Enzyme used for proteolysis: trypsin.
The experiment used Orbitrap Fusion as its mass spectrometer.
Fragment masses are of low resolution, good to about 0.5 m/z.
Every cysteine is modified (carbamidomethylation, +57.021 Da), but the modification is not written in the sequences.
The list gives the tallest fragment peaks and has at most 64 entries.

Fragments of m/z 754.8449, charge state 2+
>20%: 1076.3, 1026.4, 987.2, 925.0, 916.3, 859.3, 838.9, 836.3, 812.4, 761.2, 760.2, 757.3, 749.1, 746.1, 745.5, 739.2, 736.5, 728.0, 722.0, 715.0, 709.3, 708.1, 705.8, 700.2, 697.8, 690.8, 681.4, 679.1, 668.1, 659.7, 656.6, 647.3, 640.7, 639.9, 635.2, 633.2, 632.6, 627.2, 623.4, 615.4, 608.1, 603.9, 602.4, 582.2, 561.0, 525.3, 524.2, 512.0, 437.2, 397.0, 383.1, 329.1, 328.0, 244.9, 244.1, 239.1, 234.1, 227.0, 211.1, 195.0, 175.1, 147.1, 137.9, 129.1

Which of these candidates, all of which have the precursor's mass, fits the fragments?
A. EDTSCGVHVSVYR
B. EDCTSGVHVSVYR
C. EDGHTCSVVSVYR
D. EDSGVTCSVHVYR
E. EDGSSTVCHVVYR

A = EDTSCGVHVSVYR.

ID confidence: confident
Marked peaks: 175.1 -> y_1; 227.0 -> b_2-H2O; 328.0 -> b_3-H2O; 437.2 -> y_3; 524.2 -> y_4; 525.3 -> y_4 isotope; 582.2 -> y_10^2; 623.4 -> y_5; 632.6 -> y_11^2; 745.5 -> precursor-H2O^2; 749.1 -> b_7; 760.2 -> y_6; 761.2 -> y_6 isotope; 859.3 -> y_7; 916.3 -> y_8; 1076.3 -> y_9